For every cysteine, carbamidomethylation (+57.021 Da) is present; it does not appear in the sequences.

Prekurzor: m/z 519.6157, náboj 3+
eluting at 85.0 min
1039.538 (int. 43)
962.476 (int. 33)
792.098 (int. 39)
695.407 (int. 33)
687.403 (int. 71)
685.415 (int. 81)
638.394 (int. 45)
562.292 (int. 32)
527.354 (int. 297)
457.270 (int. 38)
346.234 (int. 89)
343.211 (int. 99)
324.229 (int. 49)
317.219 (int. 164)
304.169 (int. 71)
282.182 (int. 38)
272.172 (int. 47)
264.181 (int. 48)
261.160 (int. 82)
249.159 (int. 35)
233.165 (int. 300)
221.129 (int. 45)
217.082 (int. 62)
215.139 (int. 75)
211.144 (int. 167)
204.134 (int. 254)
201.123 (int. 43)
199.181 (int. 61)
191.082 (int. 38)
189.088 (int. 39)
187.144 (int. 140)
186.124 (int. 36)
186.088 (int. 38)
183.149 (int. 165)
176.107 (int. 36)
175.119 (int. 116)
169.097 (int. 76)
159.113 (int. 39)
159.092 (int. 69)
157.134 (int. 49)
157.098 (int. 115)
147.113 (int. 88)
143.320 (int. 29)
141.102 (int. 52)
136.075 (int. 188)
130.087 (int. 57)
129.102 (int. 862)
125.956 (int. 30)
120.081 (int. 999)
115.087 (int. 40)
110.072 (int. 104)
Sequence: GVFITNETGQ(-nh3)PLIGK
Estimated confidence: 0.55
Alternative assignments: GVFITN(-nh3)ETGQPLIGK - 0.20
These differ only in where the modification sits.
Peak annotations (top candidate): 147.11 -> y_1 +K | 204.13 -> y_2 +G | 317.22 -> y_3 +I | 159.11 -> y_3++ | 527.35 -> y_5 +PL | 264.18 -> y_5++ | 638.39 -> y_6 +Q(-nh3) | 695.41 -> y_7 +G | 1039.54 -> y_10 +NET | 157.10 -> b_2 +GV | 304.17 -> b_3 +F | 130.09 -> y_1-NH3 | 186.12 -> y_2-H2O | 562.29 -> y_11-NH3++ | 129.10 -> a_2 | 183.15 -> internal PL-CO | 187.14 -> internal IT-CO | 211.14 -> internal PL | 215.14 -> internal IT | 233.17 -> internal FI-CO | 261.16 -> internal FI | 324.23 -> internal PLI | 120.08 -> imm F

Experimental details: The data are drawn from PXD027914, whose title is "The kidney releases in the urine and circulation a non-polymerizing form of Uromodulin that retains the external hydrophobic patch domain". The analysed material came from Homo sapiens. Sample conditions: material: urine; method: Orbitrap Exploris 480, FAIMS 3 compensation voltages, 180 min gradient. Proteins were cut into peptides with trypsin. Fragmentation technique: HCD.